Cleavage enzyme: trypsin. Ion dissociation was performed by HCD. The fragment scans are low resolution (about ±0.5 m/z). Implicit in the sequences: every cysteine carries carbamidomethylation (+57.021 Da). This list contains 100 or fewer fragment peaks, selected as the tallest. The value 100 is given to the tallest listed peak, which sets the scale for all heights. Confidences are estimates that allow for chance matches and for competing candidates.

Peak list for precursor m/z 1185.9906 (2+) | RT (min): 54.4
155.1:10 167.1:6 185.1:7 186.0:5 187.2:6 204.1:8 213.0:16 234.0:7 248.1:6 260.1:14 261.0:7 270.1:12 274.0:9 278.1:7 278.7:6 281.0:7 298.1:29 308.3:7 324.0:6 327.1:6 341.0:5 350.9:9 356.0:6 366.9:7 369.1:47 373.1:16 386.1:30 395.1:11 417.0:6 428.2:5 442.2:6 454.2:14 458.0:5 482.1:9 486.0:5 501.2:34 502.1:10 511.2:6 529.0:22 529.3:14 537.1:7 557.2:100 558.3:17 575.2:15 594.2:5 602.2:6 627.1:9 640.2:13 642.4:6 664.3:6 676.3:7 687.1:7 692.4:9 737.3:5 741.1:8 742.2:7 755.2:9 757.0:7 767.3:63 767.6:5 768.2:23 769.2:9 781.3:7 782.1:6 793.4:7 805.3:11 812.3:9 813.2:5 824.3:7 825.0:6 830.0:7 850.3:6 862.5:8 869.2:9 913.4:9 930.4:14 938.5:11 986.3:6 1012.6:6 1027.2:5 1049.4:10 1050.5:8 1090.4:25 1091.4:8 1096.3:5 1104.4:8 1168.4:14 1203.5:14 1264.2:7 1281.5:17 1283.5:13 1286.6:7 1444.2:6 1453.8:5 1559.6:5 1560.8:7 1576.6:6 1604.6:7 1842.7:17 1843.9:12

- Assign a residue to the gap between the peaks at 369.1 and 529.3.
  That is a gap of 160.2, so it matches cysteine (C) with carbamidomethylation (residue mass 160.0).

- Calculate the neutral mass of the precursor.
  Multiplying (m/z − 1.00728) by 2 gives a neutral mass of 2369.967 Da.

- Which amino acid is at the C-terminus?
  Glycine, written G.

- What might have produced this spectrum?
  {"ACHCPDAGGELICYPLPSCHG": "99%"}

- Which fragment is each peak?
  204.1 (a2+) | 213.0 (y2+) | 369.1 (b3+) | 373.1 (y3+) | 442.2 (y4-H2O+) | 501.2 (a4+) | 511.2 (b4-H2O+) | 529.3 (b4+) | 557.2 (y5+) | 558.3 (y5+ iso1) | 602.2 (y10++) | 741.1 (b6+) | 767.3 (y7+) | 812.3 (b7+) | 813.2 (b7+ iso1) | 869.2 (b8+) | 930.4 (y8+) | 1090.4 (y9+) | 1091.4 (y9+ iso1) | 1168.4 (b11+) | 1203.5 (y10+) | 1281.5 (b12+) | 1559.6 (y14+) | 1576.6 (a14+) | 1604.6 (b14+) | 1842.7 (y17+) | 1843.9 (y17+ iso1)

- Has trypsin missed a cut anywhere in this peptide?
  Zero missed sites.

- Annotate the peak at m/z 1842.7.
  m/z 1842.7: y17+, the last 17 residues (PDAGGELICYPLPSCHG), charge 1+.

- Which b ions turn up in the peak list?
  b3, b4, b6, b7, b8, b11, b12 and b14.